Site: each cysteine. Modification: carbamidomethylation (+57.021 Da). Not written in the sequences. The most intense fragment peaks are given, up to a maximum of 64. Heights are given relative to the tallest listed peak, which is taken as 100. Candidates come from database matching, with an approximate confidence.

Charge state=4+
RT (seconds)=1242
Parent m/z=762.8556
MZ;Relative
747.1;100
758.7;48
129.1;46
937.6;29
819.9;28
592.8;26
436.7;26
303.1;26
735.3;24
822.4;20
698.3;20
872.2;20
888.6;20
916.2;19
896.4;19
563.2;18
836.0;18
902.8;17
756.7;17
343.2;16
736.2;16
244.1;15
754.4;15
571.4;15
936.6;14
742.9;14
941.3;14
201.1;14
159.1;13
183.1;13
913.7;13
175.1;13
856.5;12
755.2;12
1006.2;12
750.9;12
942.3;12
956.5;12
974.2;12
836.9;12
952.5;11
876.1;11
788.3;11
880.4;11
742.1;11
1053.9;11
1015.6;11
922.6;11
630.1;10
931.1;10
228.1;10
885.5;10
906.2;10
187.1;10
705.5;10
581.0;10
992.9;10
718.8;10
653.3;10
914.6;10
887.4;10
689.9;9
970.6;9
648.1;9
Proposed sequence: KVDQLTQEMSIHNFTVSAM[+15.9949]HGDMEQR - very likely, 90% or KVDQLTQEM[+15.9949]SIHNFTVSAMHGDMEQR - long shot, 10%
Modified residues: oxidation on M19 | Formula: C126H202N38O44S3 | Monoisotopic mass: 3047.3899 Da | Share of listed intensity explained: 28% | Neutral mass: 3047.393 Da | Stretches of unproven order: K1-V2, Q4-E8, M9-I11, N13-T15, S17-A18, G21-D22, M23-E24
Assigned peaks under the best match:
758.7	precursor-H2O++++
819.9	y_14++
436.7	y_7++
303.1	y_2
735.3	y_6
872.2	y_7
888.6	y_15++
563.2	y_4
343.2	b_3
936.6	b_16++
175.1	y_1
1053.9	y_18++
1015.6	b_18++
228.1	b_2
887.4	b_15++

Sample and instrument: Species in the dataset: Drosophila melanogaster and Homo sapiens. Sample conditions: strain: S2. Protease: trypsin. Source instrument: Orbitrap Fusion. Fragment masses are of low resolution, good to about 0.5 m/z.